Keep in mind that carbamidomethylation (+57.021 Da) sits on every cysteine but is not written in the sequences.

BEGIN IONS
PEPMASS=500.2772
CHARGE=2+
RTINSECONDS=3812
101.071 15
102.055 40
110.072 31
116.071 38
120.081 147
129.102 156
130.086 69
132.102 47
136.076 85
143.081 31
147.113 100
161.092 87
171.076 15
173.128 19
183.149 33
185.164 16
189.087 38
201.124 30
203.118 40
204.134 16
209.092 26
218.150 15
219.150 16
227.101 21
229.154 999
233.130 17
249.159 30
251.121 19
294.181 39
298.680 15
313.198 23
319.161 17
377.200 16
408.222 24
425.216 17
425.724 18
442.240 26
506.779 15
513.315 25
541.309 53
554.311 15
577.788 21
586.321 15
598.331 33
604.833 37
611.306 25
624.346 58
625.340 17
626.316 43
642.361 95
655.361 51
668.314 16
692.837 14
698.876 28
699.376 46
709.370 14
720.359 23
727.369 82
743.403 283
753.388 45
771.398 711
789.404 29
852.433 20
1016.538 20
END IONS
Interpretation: GVREVTEPL [0.99]
PTMs: none
Precursor error: +0.2 ppm
Explained intensity: 64%
Bonds covered: 6 of 8
Order not shown by the fragments: G1-R3
Peak annotations: 132.102 [y1 +L]; 229.154 [y2 +P]; 313.198 [b3 +GVR]; 442.240 [b4 +E]; 541.309 [b5 +V]; 642.361 [b6 +T]; 771.398 [b7 +E]; 425.216 [b4-17]; 624.346 [b6-18]; 753.388 [b7-18]; 377.200 [b7-18^2]; 425.724 [b8-18^2]; 129.102 [a2]; 513.315 [a5]; 743.403 [a7]; 173.128 [int. VT-28]; 201.124 [int. VT]; 209.092 [int. EP-18]; 227.101 [int. EP]; 102.055 [immonium E]

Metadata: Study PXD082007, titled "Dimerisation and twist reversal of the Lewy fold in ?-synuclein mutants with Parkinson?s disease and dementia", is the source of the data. In terms of species, the sample is from Homo sapiens. Sample details: material: brain; extract: sarkosyl-insoluble fraction; method: label-free LC-MS/MS, Q Exactive Plus. The proteins were cleaved with trypsin. The fragmentation method was HCD.